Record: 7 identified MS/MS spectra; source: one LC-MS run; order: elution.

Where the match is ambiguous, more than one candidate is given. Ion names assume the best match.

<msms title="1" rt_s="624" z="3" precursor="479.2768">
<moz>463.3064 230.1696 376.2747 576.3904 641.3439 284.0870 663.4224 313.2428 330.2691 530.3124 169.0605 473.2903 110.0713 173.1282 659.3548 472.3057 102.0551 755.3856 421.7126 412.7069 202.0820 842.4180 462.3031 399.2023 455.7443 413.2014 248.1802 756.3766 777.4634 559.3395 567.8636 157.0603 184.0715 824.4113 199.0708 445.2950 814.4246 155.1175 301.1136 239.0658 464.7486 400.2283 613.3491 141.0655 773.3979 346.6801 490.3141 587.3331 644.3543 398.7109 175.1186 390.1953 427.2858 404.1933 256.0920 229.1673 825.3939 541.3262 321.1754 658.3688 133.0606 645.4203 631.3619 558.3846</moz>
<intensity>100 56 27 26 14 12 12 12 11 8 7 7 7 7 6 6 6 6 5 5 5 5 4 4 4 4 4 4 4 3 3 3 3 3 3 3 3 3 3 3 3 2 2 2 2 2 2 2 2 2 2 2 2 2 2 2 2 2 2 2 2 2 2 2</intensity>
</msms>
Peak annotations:
y1: 376.2747
y2: 463.3064
y3: 576.3904
y4: 663.4224
y5: 777.4634
y6++: 567.8636
b4: 659.3548
b5: 773.3979
y2-H2O: 445.2950
y3-H2O: 558.3846
b2-H2O: 169.0605
b3-H2O: 284.0870
b4-H2O: 641.3439
b4-H2O++: 321.1754
b5-H2O: 755.3856
b5-NH3: 756.3766
b6-H2O: 842.4180
b6-H2O++: 421.7126
a1: 102.0551
a4: 631.3619
int(NS-H2O): 184.0715
int(NS): 202.0820
int(K(tmt)N): 472.3057
int(DK(tmt)): 473.2903
int(GDK(tmt)): 530.3124
int(K(tmt)NS-H2O): 541.3262
int(K(tmt)NS): 559.3395
int(DK(tmt)N): 587.3331
int(GDK(tmt)N): 644.3543
intact tag: 230.1696
Possible identities:
#1 EGDK(tmt)NSLSK(tmt) - 0.99
Calculated monoisotopic mass: 1434.8084 Da | Bonds covered: 6 of 8 | Organism: Gallus gallus | Precursor neutral mass: 1434.809 Da | Order not fixed by the main ion series: E1-D3

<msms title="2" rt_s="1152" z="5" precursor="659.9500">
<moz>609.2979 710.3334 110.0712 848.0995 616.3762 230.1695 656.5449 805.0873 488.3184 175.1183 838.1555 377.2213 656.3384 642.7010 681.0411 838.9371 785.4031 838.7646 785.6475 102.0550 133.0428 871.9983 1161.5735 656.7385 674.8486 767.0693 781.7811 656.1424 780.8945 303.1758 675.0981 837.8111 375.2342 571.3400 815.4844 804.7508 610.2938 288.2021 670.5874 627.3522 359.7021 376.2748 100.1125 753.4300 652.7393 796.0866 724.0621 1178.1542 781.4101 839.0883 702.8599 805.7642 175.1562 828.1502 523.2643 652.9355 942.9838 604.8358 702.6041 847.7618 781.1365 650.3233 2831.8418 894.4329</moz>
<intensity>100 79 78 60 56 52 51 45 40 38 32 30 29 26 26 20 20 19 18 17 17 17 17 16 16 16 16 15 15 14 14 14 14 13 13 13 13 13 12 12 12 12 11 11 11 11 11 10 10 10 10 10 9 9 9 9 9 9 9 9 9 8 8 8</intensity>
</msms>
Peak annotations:
y1: 175.1183
y2: 288.2021
y3: 375.2342
y4: 488.3184
y5: 616.3762
y6: 753.4300
y6++: 377.2213
b8+++: 571.3400
b10+++: 642.7010
b11+++: 681.0411
b12+++: 724.0621
b13+++: 767.0693
b14+++: 805.0873
b15+++: 848.0995
precursor-H2O^5: 656.1424
precursor-NH3^5: 656.3384
imm. E: 102.0550
imm. H: 110.0712
intact tag: 230.1695
precursor-NH3^5 M+1: 656.5449
Possible identities:
#1 (tmt)-AEK(tmt)EYQFK(tmt)VDDEENEHQLSLR selected as M+1 - 0.98
Calculated monoisotopic mass: 3293.7137 Da | Bonds covered: 12 of 20 | Precursor neutral mass: 3294.714 Da (M+1 peak) | Order not fixed by the main ion series: A1-K8, V9-D10

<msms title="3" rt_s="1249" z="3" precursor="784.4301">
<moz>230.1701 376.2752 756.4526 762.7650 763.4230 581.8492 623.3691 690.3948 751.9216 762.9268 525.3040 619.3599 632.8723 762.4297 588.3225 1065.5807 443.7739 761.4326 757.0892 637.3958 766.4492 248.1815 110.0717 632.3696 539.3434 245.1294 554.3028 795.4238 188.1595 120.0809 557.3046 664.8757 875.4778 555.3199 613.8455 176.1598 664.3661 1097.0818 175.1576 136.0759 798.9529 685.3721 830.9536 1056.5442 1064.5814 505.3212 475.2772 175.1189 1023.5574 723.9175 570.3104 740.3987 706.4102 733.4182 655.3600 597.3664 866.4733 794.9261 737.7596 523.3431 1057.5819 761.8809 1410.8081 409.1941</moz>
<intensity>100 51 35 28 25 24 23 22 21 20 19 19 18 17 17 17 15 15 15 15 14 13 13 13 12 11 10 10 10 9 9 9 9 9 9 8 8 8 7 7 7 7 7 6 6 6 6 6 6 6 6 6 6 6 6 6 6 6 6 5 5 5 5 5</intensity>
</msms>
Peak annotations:
y1: 376.2752
y2: 505.3212
y3: 619.3599
y4: 690.3948
y5: 761.4326
y6: 875.4778
b5++: 557.3046
b6++: 613.8455
b7++: 664.3661
b9++: 794.9261
b7-H2O++: 655.3600
b8-CH4SO: 1410.8081
precursor-CH4SO+++: 762.4297
imm. F: 120.0809
imm. Y: 136.0759
intact tag: 230.1701
precursor-CH4SO+++ M+1: 762.7650
b9++ M+1: 795.4238
Possible identities:
#1 (tmt)-M(ox)K(tmt)SEYLTFNAANEK(tmt) selected as M+2 - 0.99
Calculated monoisotopic mass: 2348.2655 Da | Bonds covered: 9 of 13 | Precursor neutral mass: 2350.268 Da (M+2 peak) | Order not fixed by the main ion series: M1-Y5

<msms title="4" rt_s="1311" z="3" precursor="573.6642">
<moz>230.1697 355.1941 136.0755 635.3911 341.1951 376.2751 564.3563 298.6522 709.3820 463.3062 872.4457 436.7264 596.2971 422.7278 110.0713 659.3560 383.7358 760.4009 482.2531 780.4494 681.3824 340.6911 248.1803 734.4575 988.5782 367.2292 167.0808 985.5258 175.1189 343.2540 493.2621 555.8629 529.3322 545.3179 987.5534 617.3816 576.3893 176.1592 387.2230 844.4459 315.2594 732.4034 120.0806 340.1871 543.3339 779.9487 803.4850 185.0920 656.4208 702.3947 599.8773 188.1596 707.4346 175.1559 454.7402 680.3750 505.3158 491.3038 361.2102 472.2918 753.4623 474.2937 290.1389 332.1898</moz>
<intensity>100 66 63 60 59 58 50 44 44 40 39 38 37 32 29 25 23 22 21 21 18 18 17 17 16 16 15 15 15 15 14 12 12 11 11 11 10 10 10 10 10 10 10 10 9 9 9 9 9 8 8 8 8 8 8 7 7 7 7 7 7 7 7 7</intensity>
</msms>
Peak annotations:
y1: 376.2751
y2: 463.3062
y3: 564.3563
y4: 635.3911
y5: 734.4575
b1: 367.2292
b2: 482.2531
b3: 596.2971
b3++: 298.6522
b4: 709.3820
b4++: 355.1941
b5: 872.4457
b5++: 436.7264
b6: 985.5258
b6++: 493.2621
y4-H2O: 617.3816
b3-NH3++: 290.1389
a4: 681.3824
a5: 844.4459
imm. H: 110.0713
imm. Y: 136.0755
intact tag: 230.1697
Possible identities:
#1 (tmt)-HN(deam)NLYLVATSK(tmt) - 0.95
Calculated monoisotopic mass: 1717.9769 Da | Bonds covered: 10 of 10 | Organism: Gallus gallus | Precursor neutral mass: 1717.971 Da | Order not fixed by the main ion series: none

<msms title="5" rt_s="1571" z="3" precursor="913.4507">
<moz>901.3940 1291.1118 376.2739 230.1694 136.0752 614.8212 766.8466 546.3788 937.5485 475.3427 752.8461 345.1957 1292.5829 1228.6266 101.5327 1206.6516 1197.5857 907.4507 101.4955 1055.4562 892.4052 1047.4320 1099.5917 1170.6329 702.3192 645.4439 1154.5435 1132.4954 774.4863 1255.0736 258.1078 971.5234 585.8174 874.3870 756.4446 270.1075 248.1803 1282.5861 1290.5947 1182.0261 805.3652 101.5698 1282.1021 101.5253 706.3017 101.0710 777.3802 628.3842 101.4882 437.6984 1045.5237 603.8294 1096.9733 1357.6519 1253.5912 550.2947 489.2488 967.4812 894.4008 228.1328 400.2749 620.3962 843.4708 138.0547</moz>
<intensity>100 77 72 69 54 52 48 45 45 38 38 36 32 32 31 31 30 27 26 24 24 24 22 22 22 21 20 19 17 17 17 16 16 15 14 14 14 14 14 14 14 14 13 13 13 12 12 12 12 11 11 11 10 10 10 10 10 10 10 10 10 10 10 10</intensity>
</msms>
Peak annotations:
y1: 376.2739
y2: 475.3427
y3: 546.3788
y4: 645.4439
y5: 774.4863
y6: 937.5485
y9: 1206.6516
y9++: 603.8294
y15++: 967.4812
y17++: 1045.5237
y20++: 1197.5857
b1: 345.1957
b3: 489.2488
b5: 706.3017
b6: 805.3652
b7: 892.4052
b8: 1055.4562
b9: 1154.5435
b10: 1253.5912
b7-H2O: 874.3870
precursor-H2O+++: 907.4507
int(PGD): 270.1075
imm. Q: 101.0710
imm. Y: 136.0752
intact tag: 230.1694
Possible identities:
#1 (tmt)-DGSC(cam)GVSYVVQEPGDYEVAVK(tmt), carrying a sodium ion in place of a proton (+21.982 Da) at an undetermined site - 0.90
Organism: Gallus gallus | Precursor neutral mass: 2737.330 Da

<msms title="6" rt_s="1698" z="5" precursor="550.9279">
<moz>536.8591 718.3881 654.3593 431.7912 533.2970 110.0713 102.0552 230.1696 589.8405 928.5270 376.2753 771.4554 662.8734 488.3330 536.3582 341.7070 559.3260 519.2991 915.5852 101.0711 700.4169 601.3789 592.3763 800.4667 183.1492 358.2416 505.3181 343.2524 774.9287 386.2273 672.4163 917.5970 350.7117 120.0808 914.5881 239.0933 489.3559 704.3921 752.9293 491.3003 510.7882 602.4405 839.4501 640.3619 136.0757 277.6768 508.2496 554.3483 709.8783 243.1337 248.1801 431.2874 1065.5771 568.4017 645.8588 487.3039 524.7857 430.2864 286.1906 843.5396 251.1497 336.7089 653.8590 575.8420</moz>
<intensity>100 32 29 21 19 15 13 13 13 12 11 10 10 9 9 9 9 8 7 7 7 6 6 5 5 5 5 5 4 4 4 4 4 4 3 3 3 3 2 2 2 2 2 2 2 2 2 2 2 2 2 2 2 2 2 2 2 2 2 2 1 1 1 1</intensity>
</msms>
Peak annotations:
y1: 376.2753
y2: 505.3181
y3++: 431.7912
y4++: 488.3330
y5++: 536.8591
y5+++: 358.2416
y6++: 601.3789
b1: 343.2524
b2: 430.2864
b3: 559.3260
b4: 672.4163
b5: 800.4667
b6: 928.5270
b7: 1065.5771
b7++: 533.2970
b8++: 589.8405
b9++: 654.3593
b10++: 718.3881
b11++: 774.9287
b12++: 839.4501
y2-H2O: 487.3039
y6-H2O++: 592.3763
b7-NH3++: 524.7857
b10-NH3++: 709.8783
int(EL): 243.1337
int(HL): 251.1497
int(QHLE): 508.2496
int(PIK(tmt)): 568.4017
imm. Q: 101.0711
imm. E: 102.0552
imm. H: 110.0713
intact tag: 230.1696
Possible identities:
#1 (tmt)-LSELQQHLEQLEPIK(tmt)EK(tmt) selected as M+1 - 0.99
Calculated monoisotopic mass: 2748.5994 Da | Bonds covered: 16 of 16 | Organism: Gallus gallus | Precursor neutral mass: 2749.603 Da (M+1 peak) | Order not fixed by the main ion series: none

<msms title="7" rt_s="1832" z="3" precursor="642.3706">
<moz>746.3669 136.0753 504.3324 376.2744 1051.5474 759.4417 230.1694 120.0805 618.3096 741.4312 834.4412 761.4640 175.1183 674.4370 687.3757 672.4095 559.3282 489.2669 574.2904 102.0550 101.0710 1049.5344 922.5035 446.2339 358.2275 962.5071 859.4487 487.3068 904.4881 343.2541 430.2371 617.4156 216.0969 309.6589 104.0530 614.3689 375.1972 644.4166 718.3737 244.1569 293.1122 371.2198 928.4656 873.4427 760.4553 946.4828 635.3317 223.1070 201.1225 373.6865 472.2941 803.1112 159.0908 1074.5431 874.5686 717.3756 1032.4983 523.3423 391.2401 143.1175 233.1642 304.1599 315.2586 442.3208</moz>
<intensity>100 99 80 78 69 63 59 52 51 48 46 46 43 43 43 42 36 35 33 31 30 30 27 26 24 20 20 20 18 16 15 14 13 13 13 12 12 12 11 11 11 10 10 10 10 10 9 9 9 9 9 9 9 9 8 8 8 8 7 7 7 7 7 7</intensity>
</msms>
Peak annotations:
y1: 376.2744
y2: 504.3324
y3: 617.4156
y4: 674.4370
y5: 761.4640
b1: 343.2541
b2: 472.2941
b3: 559.3282
b4: 672.4095
b5: 759.4417
b6: 922.5035
b7: 1051.5474
y2-NH3: 487.3068
y2-NH3++: 244.1569
b5-H2O: 741.4312
b6-H2O: 904.4881
a1: 315.2586
a4: 644.4166
int(SL): 201.1225
int(YQ(deam)): 293.1122
imm. Q: 101.0710
imm. E: 102.0550
imm. Y: 136.0753
intact tag: 230.1694
Possible identities:
#1 (tmt)-IESLSYQ(deam)LSGLQK(tmt) - 0.99
Calculated monoisotopic mass: 1924.0923 Da | Bonds covered: 12 of 12 | Organism: Gallus gallus | Precursor neutral mass: 1924.090 Da | Order not fixed by the main ion series: none

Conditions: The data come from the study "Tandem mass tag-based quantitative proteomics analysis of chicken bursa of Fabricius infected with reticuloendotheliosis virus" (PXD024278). Origin (species): Gallus gallus. Bursa ground in liquid nitrogen, TCA/acetone precipitation, SDS lysis, trypsin digestion, TMT labelling and pooling, high-pH reversed-phase fractionation into 6 fractions; nanoLC (EASY-nLC 1000) Q Exactive Plus DDA. Conditions of this sample: strain: specific-pathogen-free chicken; material: bursa of Fabricius; fraction: 5. The peptides come from proteins digested with trypsin. Data were collected with HCD fragmentation on Q Exactive Plus.